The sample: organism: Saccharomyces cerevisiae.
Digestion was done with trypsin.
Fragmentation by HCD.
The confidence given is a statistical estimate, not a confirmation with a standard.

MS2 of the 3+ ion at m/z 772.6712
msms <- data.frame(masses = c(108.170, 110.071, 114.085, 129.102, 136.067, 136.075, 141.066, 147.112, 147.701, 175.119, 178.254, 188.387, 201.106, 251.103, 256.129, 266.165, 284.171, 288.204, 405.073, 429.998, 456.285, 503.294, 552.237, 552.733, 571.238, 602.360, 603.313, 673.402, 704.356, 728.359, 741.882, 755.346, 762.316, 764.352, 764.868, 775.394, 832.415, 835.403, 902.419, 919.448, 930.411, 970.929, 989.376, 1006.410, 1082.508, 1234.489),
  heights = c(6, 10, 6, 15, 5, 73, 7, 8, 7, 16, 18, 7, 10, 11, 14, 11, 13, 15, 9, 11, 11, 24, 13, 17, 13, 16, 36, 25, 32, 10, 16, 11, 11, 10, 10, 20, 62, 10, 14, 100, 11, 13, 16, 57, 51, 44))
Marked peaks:
175.119,y1 +R
288.204,y2 +L
603.313,y5 +GEE
704.356,y6 +T
775.394,y7 +A
832.415,y8 +G
919.448,y9 +S
1082.508,y10 +Y
1006.410,b9
552.237,b10²⁺ +P
1234.489,b11 +M
902.419,y9-NH3
989.376,b9-NH3
762.316,b14-H2O²⁺
251.103,int YS
110.071,imm(H)
136.075,imm(Y)
Best match: AGYNYHGNEPMYSGATGEELR [0.99]
Modifications: none | Formula: C99H142N28O35S | Calculated monoisotopic mass: 2314.9913 Da | Precursor error: +0.2 ppm | Bonds covered: 10 of 20 | Measured neutral mass: 2314.992 Da | Order not fixed by the main ion series: A1-E9, G17-E19